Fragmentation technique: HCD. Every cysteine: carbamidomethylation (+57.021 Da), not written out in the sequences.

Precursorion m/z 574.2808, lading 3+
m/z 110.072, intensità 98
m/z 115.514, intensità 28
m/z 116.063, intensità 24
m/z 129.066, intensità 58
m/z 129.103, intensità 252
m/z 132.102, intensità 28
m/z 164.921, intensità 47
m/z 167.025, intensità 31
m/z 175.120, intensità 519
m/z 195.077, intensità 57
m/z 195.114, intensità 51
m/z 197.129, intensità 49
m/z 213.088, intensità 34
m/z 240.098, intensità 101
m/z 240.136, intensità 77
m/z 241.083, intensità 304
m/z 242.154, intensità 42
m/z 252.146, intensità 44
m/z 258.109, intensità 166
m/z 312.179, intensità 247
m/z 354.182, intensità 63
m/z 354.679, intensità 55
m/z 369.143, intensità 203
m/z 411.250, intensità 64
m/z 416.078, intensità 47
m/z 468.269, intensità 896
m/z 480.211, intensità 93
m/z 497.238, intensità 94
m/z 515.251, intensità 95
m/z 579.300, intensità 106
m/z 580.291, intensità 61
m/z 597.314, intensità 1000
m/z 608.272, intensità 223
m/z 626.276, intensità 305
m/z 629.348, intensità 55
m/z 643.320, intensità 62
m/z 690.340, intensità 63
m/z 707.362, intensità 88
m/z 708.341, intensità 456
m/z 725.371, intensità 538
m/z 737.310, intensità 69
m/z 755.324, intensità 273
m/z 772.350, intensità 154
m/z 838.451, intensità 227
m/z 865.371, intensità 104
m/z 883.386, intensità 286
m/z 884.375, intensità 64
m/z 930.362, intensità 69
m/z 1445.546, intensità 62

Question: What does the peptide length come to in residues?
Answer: 14 amino acid residues.

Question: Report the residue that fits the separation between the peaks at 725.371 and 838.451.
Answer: Gap 113.080: leucine or isoleucine (L/I), residue mass 113.084.

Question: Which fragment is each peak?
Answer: 175.120 -> y1 +R | 312.179 -> y2 +H | 411.250 -> y3 +V | 468.269 -> y4 +G | 597.314 -> y5 +E | 725.371 -> y6 +Q | 838.451 -> y7 +L | 241.083 -> b2 +[Gln->pyro-Glu]-QE | 369.143 -> b3 +Q | 497.238 -> b4 +K | 626.276 -> b5 +E | 755.324 -> b6 +E | 883.386 -> b7 +Q | 579.300 -> y5-H2O | 580.291 -> y5-NH3 | 707.362 -> y6-H2O | 708.341 -> y6-NH3 | 354.182 -> y6-H2O^2 | 354.679 -> y6-NH3^2 | 480.211 -> b4-NH3 | 608.272 -> b5-H2O | 737.310 -> b6-H2O | 865.371 -> b7-H2O | 213.088 -> a2 | 240.098 -> internal EQ-H2O | 258.109 -> internal EQ | 515.251 -> internal EQKE | 110.072 -> imm. H

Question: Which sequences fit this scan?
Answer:
1. [Gln->pyro-Glu]-QEQKEEQLQEGVHR [confident]

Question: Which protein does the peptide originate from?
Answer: High affinity immunoglobulin gamma Fc receptor I (FCGR1A, P12314), residues 354 to 367 (shared; other genes: 1).

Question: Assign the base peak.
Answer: The peak at m/z 597.314 is assigned to y5, which represents the last 5 residues (EGVHR), charge 1+.